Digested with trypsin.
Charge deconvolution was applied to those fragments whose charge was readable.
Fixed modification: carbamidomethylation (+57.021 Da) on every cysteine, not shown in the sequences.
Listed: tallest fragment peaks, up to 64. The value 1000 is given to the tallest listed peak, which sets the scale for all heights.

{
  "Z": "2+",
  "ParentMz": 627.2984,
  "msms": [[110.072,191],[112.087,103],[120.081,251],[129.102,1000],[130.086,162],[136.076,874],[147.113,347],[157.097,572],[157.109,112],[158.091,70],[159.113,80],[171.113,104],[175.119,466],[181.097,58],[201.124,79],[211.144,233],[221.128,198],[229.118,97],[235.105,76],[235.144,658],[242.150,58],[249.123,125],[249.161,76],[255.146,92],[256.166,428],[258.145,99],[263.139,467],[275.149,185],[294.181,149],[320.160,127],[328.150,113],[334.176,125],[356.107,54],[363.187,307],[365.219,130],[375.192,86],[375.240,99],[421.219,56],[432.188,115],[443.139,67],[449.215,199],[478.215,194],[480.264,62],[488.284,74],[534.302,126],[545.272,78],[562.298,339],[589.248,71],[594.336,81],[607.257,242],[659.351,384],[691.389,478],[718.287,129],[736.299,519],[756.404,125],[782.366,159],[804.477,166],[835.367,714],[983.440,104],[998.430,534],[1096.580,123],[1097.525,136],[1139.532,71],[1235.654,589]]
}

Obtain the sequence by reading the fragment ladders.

Precursor (2+) at m/z 627.2984: neutral mass 1252.582 Da.

y series (read from the C-terminus; start 19.018, water plus a proton):
y1 147.113: +128.095 = K
y3 363.187: +216.074 = possibly D + T, or E + S (order not shown)
y4 478.215: +115.028 = D
y5 607.257: +129.042 = E
y6 736.299: +129.042 = E
y7 835.367: +99.068 = V
y8 998.430: +163.063 = Y
From the end of the y ladder to the whole peptide (MH+): 255.16 = possibly R + V (order not shown)

Here is the b series, read from the N-terminus and starting from a proton (1.007):
b ion 157.097: +156.090 = possibly R, or G + V (order not shown)
b ion 256.166: +99.069 = V

Reading, N- to C-terminus: [gap 156.090]VYVEED[gap 216.074]K (unresolved stretches are given as masses).

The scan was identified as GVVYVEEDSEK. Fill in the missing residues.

GV weighs 156.090, for the gap of 156.090.
SE weighs 216.075, for the gap of 216.074.
The whole peptide comes to 1252.582 Da, against 1252.582 measured.

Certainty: high, 99%
Fragment matches: 147.11 -> y1 | 363.19 -> y3 | 478.22 -> y4 | 607.26 -> y5 | 736.30 -> y6 | 835.37 -> y7 | 998.43 -> y8 | 157.10 -> b2 | 256.17 -> b3 | 130.09 -> y1-NH3 | 258.15 -> y2-H2O | 589.25 -> y5-H2O | 718.29 -> y6-H2O | 129.10 -> a2 | 201.12 -> int VE-CO | 229.12 -> int VE | 235.14 -> int VY-CO | 263.14 -> int VY | 136.08 -> imm(Y)